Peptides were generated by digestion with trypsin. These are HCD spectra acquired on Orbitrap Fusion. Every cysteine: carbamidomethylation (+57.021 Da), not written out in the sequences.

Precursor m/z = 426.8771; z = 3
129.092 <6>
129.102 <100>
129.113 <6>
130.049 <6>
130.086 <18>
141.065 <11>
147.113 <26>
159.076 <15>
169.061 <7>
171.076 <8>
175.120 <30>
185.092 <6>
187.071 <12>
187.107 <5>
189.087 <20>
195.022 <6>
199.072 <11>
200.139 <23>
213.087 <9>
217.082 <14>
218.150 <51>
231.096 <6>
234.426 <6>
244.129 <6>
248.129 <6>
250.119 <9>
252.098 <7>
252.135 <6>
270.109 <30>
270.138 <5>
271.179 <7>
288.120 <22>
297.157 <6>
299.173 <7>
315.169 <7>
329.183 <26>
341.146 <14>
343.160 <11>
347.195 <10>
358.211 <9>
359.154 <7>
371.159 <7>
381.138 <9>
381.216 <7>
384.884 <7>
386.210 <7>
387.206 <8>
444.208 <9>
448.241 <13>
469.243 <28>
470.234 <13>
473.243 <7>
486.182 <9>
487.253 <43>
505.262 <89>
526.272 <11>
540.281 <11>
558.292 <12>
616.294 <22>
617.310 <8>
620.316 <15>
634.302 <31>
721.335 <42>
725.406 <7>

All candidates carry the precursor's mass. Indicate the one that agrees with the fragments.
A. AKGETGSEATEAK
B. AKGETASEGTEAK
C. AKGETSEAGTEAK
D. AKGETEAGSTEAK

The peptide is AKGETASEGTEAK (B). The counts of b and y ions that match are 8 for A, 12 for B, 9 for C and 9 for D.

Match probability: 99%
Matched peaks: 147.113 = y1, 218.150 = y2, 347.195 = y3, 448.241 = y4, 505.262 = y5, 634.302 = y6, 721.335 = y7, 200.139 = b2, 386.210 = b4, 487.253 = b5, 244.129 = b5^2+, 558.292 = b6, 129.102 = y1-18, 130.086 = y1-17, 329.183 = y3-18, 616.294 = y6-18, 185.092 = b4-17^2+, 469.243 = b5-18, 540.281 = b6-18, 358.211 = a4, 141.065 = AS-18 internal, 159.076 = AS internal, 169.061 = GE-18 internal, 187.071 = GE internal, 189.087 = SE-28 internal, 199.072 = SE-18 internal, 213.087 = ET-18 internal, 217.082 = SE internal, 231.096 = ET internal, 270.109 = GET-18 internal, 288.120 = GET internal, 297.157 = KGE-18 internal, 315.169 = KGE internal, 359.154 = GETA internal